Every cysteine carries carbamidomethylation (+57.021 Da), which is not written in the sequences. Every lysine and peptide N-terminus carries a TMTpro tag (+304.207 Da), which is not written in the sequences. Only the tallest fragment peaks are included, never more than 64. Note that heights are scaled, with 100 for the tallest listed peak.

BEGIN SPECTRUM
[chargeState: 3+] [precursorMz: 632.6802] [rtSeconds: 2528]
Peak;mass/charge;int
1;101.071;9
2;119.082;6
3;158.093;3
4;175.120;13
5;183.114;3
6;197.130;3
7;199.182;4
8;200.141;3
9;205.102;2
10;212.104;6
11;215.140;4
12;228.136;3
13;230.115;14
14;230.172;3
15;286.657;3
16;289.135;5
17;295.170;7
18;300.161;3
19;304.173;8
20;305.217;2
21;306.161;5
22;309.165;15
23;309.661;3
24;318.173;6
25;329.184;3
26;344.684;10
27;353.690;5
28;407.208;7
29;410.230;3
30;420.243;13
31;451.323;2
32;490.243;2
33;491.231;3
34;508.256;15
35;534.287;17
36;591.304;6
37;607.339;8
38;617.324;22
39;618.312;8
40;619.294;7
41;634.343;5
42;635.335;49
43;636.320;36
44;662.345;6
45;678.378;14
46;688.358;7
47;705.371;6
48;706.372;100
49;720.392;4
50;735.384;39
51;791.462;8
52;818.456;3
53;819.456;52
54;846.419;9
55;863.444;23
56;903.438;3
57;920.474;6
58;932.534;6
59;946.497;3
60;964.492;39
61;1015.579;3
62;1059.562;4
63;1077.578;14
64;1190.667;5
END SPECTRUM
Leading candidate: DNTALLTQVQTTMR
ID confidence: 0.99
Modified residues: only the fixed ones | Chemical formula: C73[13C]7H139N21[15N]2O27S | Calculated monoisotopic mass: 1895.0107 Da | Share of listed intensity explained: 83% | Source protein: Dynactin subunit 2 (Dctn2, Q99KJ8) | Position in protein: 367-380 | Organism: Mus musculus | Measured neutral mass: 1895.019 Da
Peak assignments: 101.071 = imm(Q); 158.093 = y1-NH3; 175.120 = y1; 197.130 = internal LT-H2O; 200.141 = internal QV-CO; 212.104 = internal TQ-H2O; 215.140 = internal LT; 228.136 = internal QV; 230.115 = internal TQ; 289.135 = y2-NH3; 305.217 = cleaved tag; 306.161 = y2; 329.184 = internal TQV; 407.208 = y3; 420.243 = b1; 490.243 = y4-H2O; 491.231 = y4-NH3; 508.256 = y4; 534.287 = b2; 607.339 = a3; 617.324 = b3-H2O; 618.312 = b3-NH3; 619.294 = y5-NH3; 635.335 = b3; 636.320 = y5; 678.378 = a4; 688.358 = b4-H2O; 706.372 = b4; 735.384 = y6; 791.462 = a5; 819.456 = b5; 846.419 = y7-NH3; 863.444 = y7; 932.534 = b6; 964.492 = y8; 1015.579 = b7-H2O; 1059.562 = y9-H2O; 1077.578 = y9; 1190.667 = y10

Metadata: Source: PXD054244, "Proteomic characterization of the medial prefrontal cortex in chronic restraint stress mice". The sample was prepared from Mus musculus. Recorded for this sample: material: medial prefrontal cortex. The protease used was trypsin. Instrument | Orbitrap Fusion Lumos.